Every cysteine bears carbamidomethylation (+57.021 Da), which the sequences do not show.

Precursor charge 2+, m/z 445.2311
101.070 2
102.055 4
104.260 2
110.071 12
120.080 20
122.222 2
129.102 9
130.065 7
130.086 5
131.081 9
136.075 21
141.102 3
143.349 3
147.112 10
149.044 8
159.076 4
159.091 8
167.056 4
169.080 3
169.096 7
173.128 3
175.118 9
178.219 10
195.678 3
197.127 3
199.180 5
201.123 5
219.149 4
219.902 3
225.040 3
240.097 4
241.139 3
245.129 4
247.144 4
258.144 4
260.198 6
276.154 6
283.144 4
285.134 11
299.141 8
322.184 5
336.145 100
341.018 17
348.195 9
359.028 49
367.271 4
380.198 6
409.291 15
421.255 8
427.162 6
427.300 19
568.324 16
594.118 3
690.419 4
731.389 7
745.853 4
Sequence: SAYFVFR (95%)
Modified residues: none; Formula: C44H60N10O10; Calculated mass: 888.4494 Da; Precursor error: -2.0 ppm; Bond coverage: 5 of 6; Protein's organism: Homo sapiens; Precursor neutral mass: 888.448 Da
Explained peaks:
136.075 → Imm-Y
120.080 → Imm-F
568.324 → y4
175.118 → y1
131.081 → a2
421.255 → y3
731.389 → y5
276.154 → y4-NH3^2+
322.184 → y2
159.076 → b2

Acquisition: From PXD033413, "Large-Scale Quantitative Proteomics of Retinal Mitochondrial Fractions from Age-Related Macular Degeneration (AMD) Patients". Derived from Homo sapiens. Label-free quantitative proteomics of organelle (mitochondria)-enriched fractions of retinal pigment epithelium from human donor eyes, comparing donors without AMD (Minnesota Grading System stage 1) with donors with early AMD (stage 2). The aim is to find dysregulation of the RPE mitochondrial proteome during the transition from healthy aging to early AMD. Sample details: material: retinal pigment epithelium, organelle-enriched fraction; clinical group: no AMD (Minnesota Grading System stage 1). The peptides come from proteins digested with trypsin. The peptides were measured on Orbitrap Fusion Lumos.